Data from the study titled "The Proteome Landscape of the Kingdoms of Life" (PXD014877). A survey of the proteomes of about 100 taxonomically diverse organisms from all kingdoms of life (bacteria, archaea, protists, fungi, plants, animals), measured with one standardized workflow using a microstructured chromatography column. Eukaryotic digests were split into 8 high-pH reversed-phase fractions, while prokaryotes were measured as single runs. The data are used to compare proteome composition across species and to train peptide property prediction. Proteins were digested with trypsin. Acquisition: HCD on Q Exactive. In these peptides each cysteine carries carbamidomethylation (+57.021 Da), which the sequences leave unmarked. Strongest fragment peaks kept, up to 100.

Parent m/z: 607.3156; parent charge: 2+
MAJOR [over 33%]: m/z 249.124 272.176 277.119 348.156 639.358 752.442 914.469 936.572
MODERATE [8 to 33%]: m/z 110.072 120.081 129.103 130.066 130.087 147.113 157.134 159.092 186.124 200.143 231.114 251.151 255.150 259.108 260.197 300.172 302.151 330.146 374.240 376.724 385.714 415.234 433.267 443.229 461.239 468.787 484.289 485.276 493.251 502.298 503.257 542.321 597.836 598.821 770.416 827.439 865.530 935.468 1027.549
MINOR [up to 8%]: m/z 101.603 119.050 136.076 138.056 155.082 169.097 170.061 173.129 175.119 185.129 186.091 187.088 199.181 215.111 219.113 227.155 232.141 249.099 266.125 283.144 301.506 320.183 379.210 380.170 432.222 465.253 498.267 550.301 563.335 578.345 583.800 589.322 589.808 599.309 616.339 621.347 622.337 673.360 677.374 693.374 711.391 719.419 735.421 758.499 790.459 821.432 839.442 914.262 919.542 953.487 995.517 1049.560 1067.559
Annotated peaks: 175.119 -> y1, 232.141 -> y2, 432.222 -> y4, 503.257 -> y5, 616.339 -> y6, 673.360 -> y7, 770.416 -> y8, 385.714 -> y8++, 827.439 -> y9, 914.469 -> y10, 1027.549 -> y11, 300.172 -> b2, 711.391 -> b7, 215.111 -> y2-NH3, 599.309 -> y6-NH3, 693.374 -> b7-H2O, 272.176 -> a2, 159.092 -> Imm-W
Possible peptides:
1. WLSGPGLAAEGR - 90%
Modifications: none
Theoretical neutral mass: 1212.6251 Da
Error: -7.0 ppm
Explained intensity: 23%
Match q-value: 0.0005
Source protein: Nucleolus and neural progenitor protein (NEPRO, A0A8V0XFA9)
Observed mass: 1212.617 Da
Order not fixed by the main ion series: A9-E10